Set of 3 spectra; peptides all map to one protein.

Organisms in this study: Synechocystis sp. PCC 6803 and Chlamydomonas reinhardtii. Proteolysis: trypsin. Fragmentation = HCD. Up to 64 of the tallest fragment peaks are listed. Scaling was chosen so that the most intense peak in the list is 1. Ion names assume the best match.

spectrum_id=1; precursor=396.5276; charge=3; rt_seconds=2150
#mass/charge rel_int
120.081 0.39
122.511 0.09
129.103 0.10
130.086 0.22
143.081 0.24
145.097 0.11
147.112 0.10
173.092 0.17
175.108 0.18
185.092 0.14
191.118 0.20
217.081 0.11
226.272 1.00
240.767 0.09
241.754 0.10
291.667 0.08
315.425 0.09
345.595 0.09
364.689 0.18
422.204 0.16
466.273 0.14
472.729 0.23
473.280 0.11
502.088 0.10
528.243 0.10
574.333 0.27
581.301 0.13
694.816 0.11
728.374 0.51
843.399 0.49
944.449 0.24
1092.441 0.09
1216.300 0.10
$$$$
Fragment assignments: {"147.112": "y1 +K", "466.273": "y3 +RY", "581.301": "y4 +D", "728.374": "y5 +F", "364.689": "y5^2+", "843.399": "y6 +D", "422.204": "y6^2+", "944.449": "y7 +T", "472.729": "y7^2+", "143.081": "b2 +AA", "129.103": "y1-H2O", "130.086": "y1-NH3", "145.097": "AT-CO internal", "173.092": "AT internal", "217.081": "TD internal", "120.081": "imm. F"}
Peptide: AATTDFDRYK
Match probability: 0.99

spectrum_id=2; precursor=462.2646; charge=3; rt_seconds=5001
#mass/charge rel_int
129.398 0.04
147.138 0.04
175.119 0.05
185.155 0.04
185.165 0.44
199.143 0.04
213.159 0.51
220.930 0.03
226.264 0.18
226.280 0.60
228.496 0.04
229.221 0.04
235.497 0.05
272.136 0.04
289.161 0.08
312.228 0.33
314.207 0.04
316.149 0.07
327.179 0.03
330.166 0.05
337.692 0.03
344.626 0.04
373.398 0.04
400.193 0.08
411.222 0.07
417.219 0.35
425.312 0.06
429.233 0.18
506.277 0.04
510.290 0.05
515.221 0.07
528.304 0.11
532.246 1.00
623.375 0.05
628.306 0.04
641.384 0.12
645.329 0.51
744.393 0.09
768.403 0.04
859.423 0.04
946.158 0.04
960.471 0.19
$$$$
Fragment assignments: {"175.119": "y1 +R", "289.161": "y2 +N", "417.219": "y3 +Q", "532.246": "y4 +D", "645.329": "y5 +I", "744.393": "y6 +V", "859.423": "y7 +D", "960.471": "y8 +T", "213.159": "b2 +LV", "312.228": "b3 +V", "425.312": "b4 +I", "641.384": "b6 +TD", "272.136": "y2-NH3", "400.193": "y3-NH3", "515.221": "y4-NH3", "628.306": "y5-NH3", "623.375": "b6-H2O", "185.165": "a2", "199.143": "VV internal", "314.207": "VIT internal", "316.149": "TDV internal", "330.166": "ITD internal", "429.233": "VITD internal"}
Peptide: LVVITDVIDQNR
Match probability: 0.99

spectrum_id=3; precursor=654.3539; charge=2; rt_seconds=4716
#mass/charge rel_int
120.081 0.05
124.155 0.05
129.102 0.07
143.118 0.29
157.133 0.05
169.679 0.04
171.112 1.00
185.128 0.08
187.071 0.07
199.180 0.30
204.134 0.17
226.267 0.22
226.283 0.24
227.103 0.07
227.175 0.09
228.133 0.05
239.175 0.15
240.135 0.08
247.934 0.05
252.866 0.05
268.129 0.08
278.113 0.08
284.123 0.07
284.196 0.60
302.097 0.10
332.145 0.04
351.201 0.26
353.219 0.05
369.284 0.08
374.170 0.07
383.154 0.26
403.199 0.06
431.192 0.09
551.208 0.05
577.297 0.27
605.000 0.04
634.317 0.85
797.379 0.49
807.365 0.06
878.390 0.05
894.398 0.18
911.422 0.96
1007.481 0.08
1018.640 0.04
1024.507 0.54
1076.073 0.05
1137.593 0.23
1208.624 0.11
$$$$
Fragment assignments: {"204.134": "y2 +GK", "351.201": "y3 +F", "577.297": "y5 +PE", "634.317": "y6 +G", "797.379": "y7 +Y", "911.422": "y8 +N", "1024.507": "y9 +I", "1137.593": "y10 +L", "1208.624": "y11 +A", "171.112": "b2 +VA", "284.196": "b3 +L", "129.102": "y1-H2O", "894.398": "y8-NH3", "1007.481": "y9-NH3", "143.118": "a2", "157.133": "AL-CO internal", "185.128": "AL internal", "199.180": "LI-CO internal", "227.103": "PE internal", "227.175": "LI internal", "228.133": "IN internal", "278.113": "NY internal", "284.123": "GPE internal", "374.170": "PEF internal", "431.192": "GPEF internal", "120.081": "imm. F"}
Peptide: VALINYGPEFGK
Match probability: 0.99

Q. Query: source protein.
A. Large ribosomal subunit protein eL14 domain-containing protein (CHLRE_17g701200v5, A8IQE3, Chlamydomonas reinhardtii).

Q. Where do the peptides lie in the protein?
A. VALINYGPEFGK (12-23), LVVITDVIDQNR (24-35), AATTDFDRYK (100-109).

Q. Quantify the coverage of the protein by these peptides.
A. 25% (34 of 137 residues).